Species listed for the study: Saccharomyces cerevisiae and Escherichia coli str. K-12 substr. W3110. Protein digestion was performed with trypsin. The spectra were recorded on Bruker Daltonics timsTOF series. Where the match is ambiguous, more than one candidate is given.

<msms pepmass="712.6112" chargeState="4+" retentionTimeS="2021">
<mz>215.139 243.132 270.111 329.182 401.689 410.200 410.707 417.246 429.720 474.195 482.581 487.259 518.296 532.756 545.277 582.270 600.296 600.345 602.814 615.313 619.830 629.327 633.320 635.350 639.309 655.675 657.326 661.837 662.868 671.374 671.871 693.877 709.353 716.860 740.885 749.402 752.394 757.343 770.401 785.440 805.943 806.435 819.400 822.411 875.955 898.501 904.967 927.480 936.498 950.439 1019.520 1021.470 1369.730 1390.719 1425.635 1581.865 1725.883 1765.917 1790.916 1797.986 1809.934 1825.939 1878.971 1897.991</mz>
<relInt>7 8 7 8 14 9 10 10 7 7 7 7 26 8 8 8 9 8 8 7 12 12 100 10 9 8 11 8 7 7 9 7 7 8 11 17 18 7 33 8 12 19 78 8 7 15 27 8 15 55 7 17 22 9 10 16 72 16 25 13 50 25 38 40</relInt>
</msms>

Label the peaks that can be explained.
417.25 y4; 518.30 y5; 633.32 y6; 819.40 y7; 410.20 y7 2+; 950.44 y8; 1021.47 y9; 243.13 b2; 600.30 b5; 657.33 b6; 770.40 b7; 898.50 b8; 1369.73 b12; 749.40 b13 2+; 805.94 b14 2+; 1725.88 b15; 1897.99 b17; 615.31 y6-H2O; 401.69 y7-NH3 2+; 639.31 b6-H2O; 752.39 b7-H2O; 619.83 b11-H2O 2+; 740.89 b13-NH3 2+; 1809.93 b16-NH3; 904.97 b16-H2O 2+; 215.14 a2; 329.18 a3; 629.33 a6; 474.20 int(WDTA)

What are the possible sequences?
1. ELNDKGIKTEQLQLDTAMWDTAQAK [99%]

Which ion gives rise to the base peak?
The ion y6 gives the peak at m/z 633.320; it corresponds to the last 6 residues (DTAQAK), charge 1+.

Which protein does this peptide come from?
D-galactose/methyl-galactoside binding periplasmic protein MglB (mglB, P0AEE5, Escherichia coli), residues 188 to 212.

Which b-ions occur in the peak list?
b2, b5, b6, b7, b8, b12, b13, b14, b15 and b17.